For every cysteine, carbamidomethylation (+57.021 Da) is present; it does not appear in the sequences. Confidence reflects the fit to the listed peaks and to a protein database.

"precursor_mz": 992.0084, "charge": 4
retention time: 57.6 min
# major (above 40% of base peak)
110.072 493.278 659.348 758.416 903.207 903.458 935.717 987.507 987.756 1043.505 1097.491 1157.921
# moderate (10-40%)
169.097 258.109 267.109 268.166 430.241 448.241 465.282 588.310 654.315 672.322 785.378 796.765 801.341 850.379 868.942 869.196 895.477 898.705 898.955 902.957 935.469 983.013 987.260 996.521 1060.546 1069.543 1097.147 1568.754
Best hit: LIEHPSSSHQMLSEIRPQAIEQVQTQTHVASAPASR with an M+1 precursor
Certainty: 55%
Observed mass: 3964.004 Da (M+1 peak)
Fragment ions: 659.348 y7, 1157.921 y32^3, 493.278 b4, 987.756 precursor-NH3^4 iso1, 987.507 precursor-NH3^4, 110.072 imm(H), 903.458 y17-NH3^2, 903.207 y33^4 iso1, 758.416 y8, 169.097 internal AP, 895.477 y9, 902.957 y33^4, 672.322 b12-NH3^2, 465.282 a4, 448.241 y9^2, 996.521 y10, 588.310 y6, 430.241 y4, 258.109 internal EQ, 267.109 internal EH, 796.765 y22^3, 987.260 precursor-H2O^4, 1069.543 b28^3

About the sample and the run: Material from Homo sapiens was analysed. Recorded for this sample: material: bladder tissue; method: LC-MS/MS, Q Exactive HF. The proteins had been digested by trypsin. Fragmentation by HCD.